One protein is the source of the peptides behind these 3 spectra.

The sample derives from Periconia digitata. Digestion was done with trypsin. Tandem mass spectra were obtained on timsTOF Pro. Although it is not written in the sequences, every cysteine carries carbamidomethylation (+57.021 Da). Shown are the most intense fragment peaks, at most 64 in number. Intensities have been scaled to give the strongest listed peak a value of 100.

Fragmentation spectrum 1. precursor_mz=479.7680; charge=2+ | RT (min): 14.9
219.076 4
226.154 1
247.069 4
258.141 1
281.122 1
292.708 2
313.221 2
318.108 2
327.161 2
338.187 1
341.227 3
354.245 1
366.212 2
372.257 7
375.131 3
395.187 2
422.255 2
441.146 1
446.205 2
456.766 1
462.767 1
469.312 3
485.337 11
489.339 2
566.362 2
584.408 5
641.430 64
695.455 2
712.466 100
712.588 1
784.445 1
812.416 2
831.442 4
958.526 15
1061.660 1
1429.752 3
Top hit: DMAGVLKPK
Estimated confidence: very high
Peak assignments:
* 372.257 = y3
* 485.337 = y4
* 584.408 = y5
* 292.708 = y5^2
* 641.430 = y6
* 712.466 = y7
* 422.255 = y8^2
* 247.069 = b2
* 318.108 = b3
* 375.131 = b4
* 226.154 = y2-H2O
* 354.245 = y3-H2O
* 219.076 = a2
* 958.526 = parent

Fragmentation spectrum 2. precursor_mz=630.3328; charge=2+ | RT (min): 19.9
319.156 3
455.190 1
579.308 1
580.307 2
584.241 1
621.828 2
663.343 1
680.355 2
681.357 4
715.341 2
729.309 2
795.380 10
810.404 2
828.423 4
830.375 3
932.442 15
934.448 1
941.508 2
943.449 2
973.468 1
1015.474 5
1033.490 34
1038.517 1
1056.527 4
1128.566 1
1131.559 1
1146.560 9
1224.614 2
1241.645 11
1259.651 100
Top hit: LLTHDTFIDGK
Estimated confidence: very high
Peak assignments:
* 319.156 = y3
* 579.308 = y5
* 680.355 = y6
* 795.380 = y7
* 932.442 = y8
* 1033.490 = y9
* 1146.560 = y10
* 580.307 = b5
* 681.357 = b6
* 828.423 = b7
* 941.508 = b8
* 1056.527 = b9
* 1015.474 = y9-H2O
* 1128.566 = y10-H2O
* 663.343 = b6-H2O
* 810.404 = b7-H2O
* 1038.517 = b9-H2O
* 621.828 = parent-NH3^2
* 1259.651 = parent

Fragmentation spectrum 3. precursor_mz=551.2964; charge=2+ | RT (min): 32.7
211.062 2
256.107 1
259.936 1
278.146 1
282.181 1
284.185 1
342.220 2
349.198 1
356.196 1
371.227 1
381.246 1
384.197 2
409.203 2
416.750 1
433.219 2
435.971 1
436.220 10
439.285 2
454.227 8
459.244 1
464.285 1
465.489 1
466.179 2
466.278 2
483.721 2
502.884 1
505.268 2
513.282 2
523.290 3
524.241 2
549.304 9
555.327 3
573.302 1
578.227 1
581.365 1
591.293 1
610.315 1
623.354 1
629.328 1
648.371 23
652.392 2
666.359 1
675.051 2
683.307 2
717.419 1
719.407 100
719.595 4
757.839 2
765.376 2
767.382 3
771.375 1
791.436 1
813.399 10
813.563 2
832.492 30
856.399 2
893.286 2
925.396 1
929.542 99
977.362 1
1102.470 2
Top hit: GDPIAVLSAMK
Estimated confidence: very high
Peak assignments:
* 436.220 = y4
* 549.304 = y5
* 648.371 = y6
* 719.407 = y7
* 832.492 = y8
* 416.750 = y8^2
* 929.542 = y9
* 454.227 = b5
* 282.181 = internal-PIA
* 371.227 = internal-AVLS
* 381.246 = internal-PIAV
* 581.365 = internal-PIAVLS

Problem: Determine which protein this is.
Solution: Pyruvate carboxylase (PDIGIT_LOCUS14674, A0A9W4UVI6).

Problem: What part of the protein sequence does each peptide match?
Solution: LLTHDTFIDGK (478-488), DMAGVLKPK (763-771), GDPIAVLSAMK (1153-1163).

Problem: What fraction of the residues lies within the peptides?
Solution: They cover 3% of the protein, 31 of its 1198 residues.